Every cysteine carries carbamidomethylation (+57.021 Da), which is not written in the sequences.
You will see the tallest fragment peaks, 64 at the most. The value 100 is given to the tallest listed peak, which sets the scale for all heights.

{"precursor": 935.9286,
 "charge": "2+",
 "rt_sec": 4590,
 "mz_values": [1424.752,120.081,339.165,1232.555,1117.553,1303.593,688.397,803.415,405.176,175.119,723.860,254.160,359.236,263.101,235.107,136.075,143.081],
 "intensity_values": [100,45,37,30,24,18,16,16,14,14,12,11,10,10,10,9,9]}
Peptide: AAFDYADGGAEDELSIAR (very high, 99%)
PTMs: none
Molecular formula: C80H119N21O31
Calculated mass: 1869.8381 Da
Precursor mass error: +2.4 ppm
Share of listed intensity explained: 58%
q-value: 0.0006
Interpreted peaks: 175.12 y1; 359.24 y3; 688.40 y6; 803.42 y7; 1117.55 y11; 1232.56 y12; 1303.59 y13; 143.08 b2; 405.18 b4; 235.11 int YA; 263.10 int FD; 120.08 imm F; 136.08 imm Y

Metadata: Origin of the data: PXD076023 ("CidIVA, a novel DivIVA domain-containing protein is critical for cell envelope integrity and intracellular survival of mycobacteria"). FLAG immunoprecipitation from cell lysates; reduction with TCEP, alkylation with iodoacetamide, trypsin digestion 16 h at 37 °C, C18 cleanup; LC-MS/MS on Orbitrap, Proteome Discoverer results. Experimental condition: organism: Mycobacterium smegmatis; material: cell lysate immunoprecipitate; treatment: anti-FLAG pull-down; time: 12 h growth. Digestion was done with trypsin. Instrument and fragmentation method: orbitrap, HCD.